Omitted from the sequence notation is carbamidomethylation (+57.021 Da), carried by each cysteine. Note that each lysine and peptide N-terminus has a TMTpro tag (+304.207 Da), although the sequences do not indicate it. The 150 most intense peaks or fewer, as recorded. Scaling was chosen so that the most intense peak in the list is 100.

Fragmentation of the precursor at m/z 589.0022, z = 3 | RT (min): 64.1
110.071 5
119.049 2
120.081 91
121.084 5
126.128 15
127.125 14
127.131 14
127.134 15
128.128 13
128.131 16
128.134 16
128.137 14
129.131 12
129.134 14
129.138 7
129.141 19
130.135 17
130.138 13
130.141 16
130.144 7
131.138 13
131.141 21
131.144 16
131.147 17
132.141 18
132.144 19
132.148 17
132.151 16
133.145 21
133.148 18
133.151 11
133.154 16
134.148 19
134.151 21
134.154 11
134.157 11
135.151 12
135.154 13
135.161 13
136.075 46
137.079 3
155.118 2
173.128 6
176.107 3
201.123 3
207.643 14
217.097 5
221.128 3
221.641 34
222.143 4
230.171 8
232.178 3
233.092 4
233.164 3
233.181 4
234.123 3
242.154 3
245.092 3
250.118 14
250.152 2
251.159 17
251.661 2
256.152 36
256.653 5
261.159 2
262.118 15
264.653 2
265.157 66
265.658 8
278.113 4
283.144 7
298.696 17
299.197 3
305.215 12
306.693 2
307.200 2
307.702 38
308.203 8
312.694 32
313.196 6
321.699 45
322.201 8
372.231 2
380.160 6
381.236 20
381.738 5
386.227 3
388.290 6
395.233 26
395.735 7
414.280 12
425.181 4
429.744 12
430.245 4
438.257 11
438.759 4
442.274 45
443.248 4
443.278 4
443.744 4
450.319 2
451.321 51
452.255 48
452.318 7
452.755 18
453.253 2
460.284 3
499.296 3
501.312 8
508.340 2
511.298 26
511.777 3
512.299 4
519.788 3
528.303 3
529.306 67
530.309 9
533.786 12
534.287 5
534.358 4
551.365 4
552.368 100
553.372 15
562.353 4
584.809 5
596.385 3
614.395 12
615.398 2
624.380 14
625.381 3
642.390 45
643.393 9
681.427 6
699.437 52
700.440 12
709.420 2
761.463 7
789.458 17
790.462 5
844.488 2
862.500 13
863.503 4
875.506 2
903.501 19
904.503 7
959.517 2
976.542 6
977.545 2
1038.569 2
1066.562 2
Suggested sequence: HSLFNYFTK (prob. 99%)
Elemental formula: C72[13C]14H127N15[15N]4O20
Monoisotopic mass: 1763.9856 Da
Intensity explained: 86%
From protein: Splicing factor 3A subunit 1 (SF3A1, Q15459)
Protein positions: 202-210
Observed mass: 1763.985 Da
Order taken from the database: none
Ions assigned:
451.321: y1
552.368: y2
699.437: y3
862.500: y4
976.542: y5
442.274: b1
221.641: b1++
529.306: b2
265.157: b2++
642.390: b3
321.699: b3++
789.458: b4
395.233: b4++
903.501: b5
452.255: b5++
1066.562: b6
533.786: b6++
534.358: y2-H2O
681.427: y3-H2O
844.488: y4-H2O
959.517: y5-NH3
511.298: b2-H2O
256.152: b2-H2O++
624.380: b3-H2O
312.694: b3-H2O++
386.227: b4-H2O++
443.248: b5-H2O++
414.280: a1
501.312: a2
614.395: a3
761.463: a4
875.506: a5
1038.569: a6
173.128: int. SL-CO
201.123: int. SL
233.164: int. LF-CO
234.123: int. FN-CO
250.118: int. NY-CO
261.159: int. LF
262.118: int. FN
278.113: int. NY
425.181: int. FNY
110.071: imm. H
120.081: imm. F
136.075: imm. Y
305.215: intact tag
126.128: reporter
127.125: reporter
127.131: reporter
127.134: reporter
128.128: reporter
128.131: reporter
128.134: reporter
128.137: reporter
129.131: reporter
129.134: reporter
129.138: reporter
129.141: reporter
130.135: reporter
130.138: reporter
130.141: reporter
130.144: reporter
131.138: reporter
131.141: reporter
131.144: reporter
131.147: reporter
132.141: reporter
132.144: reporter
132.148: reporter
132.151: reporter
133.145: reporter
133.148: reporter
133.151: reporter
133.154: reporter
134.148: reporter
134.151: reporter
134.154: reporter
134.157: reporter
135.151: reporter
135.154: reporter
135.161: reporter
121.084: imm. F M+1
137.079: imm. Y M+1
222.143: b1++ M+1
256.653: b2-H2O++ M+1
265.658: b2++ M+1
313.196: b3-H2O++ M+1
322.201: b3++ M+1
395.735: b4++ M+1
443.278: b1 M+1
452.755: b5++ M+1
453.253: b5++ M+2
512.299: b2-H2O M+1
530.309: b2 M+1
534.287: b6++ M+1
553.372: y2 M+1
615.398: a3 M+1
625.381: b3-H2O M+1
643.393: b3 M+1
700.440: y3 M+1
790.462: b4 M+1
863.503: y4 M+1
904.503: b5 M+1
977.545: y5 M+1

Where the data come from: Material from Homo sapiens was analysed. The sample: material: cells. Proteolytic enzyme: trypsin. Fragmentation | HCD.